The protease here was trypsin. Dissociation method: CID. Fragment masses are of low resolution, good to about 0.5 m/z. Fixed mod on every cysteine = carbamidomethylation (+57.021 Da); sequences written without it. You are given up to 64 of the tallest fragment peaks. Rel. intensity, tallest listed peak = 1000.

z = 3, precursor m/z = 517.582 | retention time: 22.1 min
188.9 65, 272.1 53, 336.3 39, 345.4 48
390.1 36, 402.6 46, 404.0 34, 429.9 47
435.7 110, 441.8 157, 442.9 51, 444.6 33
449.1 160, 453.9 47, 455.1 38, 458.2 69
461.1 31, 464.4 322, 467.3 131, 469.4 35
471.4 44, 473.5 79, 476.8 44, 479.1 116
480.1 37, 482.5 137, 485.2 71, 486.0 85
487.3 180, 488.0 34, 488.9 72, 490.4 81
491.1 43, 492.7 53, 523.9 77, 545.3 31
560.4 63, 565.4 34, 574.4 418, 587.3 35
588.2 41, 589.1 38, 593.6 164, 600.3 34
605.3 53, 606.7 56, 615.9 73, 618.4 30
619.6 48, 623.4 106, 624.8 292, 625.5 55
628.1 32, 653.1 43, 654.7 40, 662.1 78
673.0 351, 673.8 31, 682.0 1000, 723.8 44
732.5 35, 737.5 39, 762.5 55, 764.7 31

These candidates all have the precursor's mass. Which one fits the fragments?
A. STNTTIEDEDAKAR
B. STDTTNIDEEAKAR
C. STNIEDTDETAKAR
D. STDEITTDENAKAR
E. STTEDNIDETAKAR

(A)
Matching the b and y ions to the spectrum gives 13 for A, 5 for B, 6 for C, 5 for D and 4 for E.

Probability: 0.99
Marked peaks:
* 467.3 = y8 2+
* 487.3 = b5-H2O or b9-H2O 2+
* 560.4 = y5
* 574.4 = y10 2+
* 618.4 = b6
* 624.8 = y11 2+
* 673.0 = y12-H2O 2+
* 682.0 = y12 2+